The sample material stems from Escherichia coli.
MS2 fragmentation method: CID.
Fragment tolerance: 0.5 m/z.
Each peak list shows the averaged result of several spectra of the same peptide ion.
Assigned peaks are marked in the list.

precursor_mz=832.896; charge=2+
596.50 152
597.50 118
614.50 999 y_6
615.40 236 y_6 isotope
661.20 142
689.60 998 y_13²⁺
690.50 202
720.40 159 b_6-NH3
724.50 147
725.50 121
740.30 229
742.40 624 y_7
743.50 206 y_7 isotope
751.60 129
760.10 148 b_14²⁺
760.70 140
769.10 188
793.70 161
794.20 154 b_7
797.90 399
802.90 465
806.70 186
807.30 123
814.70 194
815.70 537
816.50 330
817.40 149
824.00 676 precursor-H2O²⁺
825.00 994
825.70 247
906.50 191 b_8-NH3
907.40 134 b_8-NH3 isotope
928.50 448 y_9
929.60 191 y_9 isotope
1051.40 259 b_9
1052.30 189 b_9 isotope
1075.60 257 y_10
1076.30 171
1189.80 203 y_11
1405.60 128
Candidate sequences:
- WTGMNFGEKPQQGGK	99%
Modifications: none | Elemental formula: C73H109N21O22S | Matched intensity: 52% | Bonds covered: 8 of 14 | Protein's organism: Escherichia coli